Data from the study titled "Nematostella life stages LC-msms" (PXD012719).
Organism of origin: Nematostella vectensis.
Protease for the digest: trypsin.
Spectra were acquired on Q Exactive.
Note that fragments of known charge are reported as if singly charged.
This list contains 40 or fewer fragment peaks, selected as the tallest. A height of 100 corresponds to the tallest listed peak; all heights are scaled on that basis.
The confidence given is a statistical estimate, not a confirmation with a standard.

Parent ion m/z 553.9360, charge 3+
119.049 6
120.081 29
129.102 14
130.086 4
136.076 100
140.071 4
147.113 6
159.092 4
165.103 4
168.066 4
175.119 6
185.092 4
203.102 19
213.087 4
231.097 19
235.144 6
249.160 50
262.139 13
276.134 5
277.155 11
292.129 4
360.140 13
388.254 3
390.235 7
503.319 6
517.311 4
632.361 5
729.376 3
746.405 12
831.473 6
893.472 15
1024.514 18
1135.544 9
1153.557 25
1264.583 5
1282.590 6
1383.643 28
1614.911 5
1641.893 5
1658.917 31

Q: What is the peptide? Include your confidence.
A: YLTEEMFNELKDK (0.99)

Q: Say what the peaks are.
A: immonium F (120.08), y1-H2O (129.10), y1-NH3 (130.09), immonium Y (136.08), y1 (147.11), int TE-CO (203.10), int TE-H2O (213.09), int TE (231.10), a2 (249.16), y2 (262.14), b2 (277.16), int TEE (360.14), y3 (390.24), y4 (503.32), y5 (632.36), y6-NH3 (729.38), y6 (746.41), y7 (893.47), y8 (1024.51), y9-H2O (1135.54), y9 (1153.56), y10-H2O (1264.58), y10 (1282.59), y11 (1383.64)

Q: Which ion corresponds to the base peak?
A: The peak at m/z 136.076 is the ion immonium Y, which here means the immonium ion of tyrosine.

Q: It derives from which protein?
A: Three-domain arginine kinase (I0FXI8), residues 402 to 414; number of other genes with the same peptide: 1.

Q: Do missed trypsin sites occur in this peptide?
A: 1, located after K11.